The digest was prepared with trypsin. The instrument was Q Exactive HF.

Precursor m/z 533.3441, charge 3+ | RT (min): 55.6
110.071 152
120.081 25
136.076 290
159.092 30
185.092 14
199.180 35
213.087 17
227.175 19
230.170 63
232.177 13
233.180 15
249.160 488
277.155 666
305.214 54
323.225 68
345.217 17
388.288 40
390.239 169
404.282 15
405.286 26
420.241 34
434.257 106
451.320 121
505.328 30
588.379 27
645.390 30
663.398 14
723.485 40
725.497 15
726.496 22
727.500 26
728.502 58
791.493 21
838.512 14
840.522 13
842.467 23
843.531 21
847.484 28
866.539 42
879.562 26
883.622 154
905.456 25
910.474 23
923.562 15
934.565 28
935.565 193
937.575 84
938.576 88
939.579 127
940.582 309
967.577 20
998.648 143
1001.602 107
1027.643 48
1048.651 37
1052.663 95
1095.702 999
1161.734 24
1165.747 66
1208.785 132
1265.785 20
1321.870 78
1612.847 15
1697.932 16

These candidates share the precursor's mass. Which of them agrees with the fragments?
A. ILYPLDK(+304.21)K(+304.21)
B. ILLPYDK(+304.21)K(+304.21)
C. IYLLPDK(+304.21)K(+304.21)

C, i.e. IYLLPDK(+304.21)K(+304.21). How many b and y ions does each candidate match? 6 for A, 5 for B and 8 for C.

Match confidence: 99%
Interpreted peaks: 136.08 is imm(Y); 185.09 is internal-PD-CO; 199.18 is internal-LL-CO; 213.09 is internal-PD; 227.18 is internal-LL; 249.16 is a2; 277.16 is b2; 305.21 is cleaved tag; 390.24 is b3; 451.32 is y1; 645.39 is internal-PDK(+304.21); 883.62 is y2; 998.65 is y3; 1095.70 is y4; 1208.79 is y5; 1321.87 is y6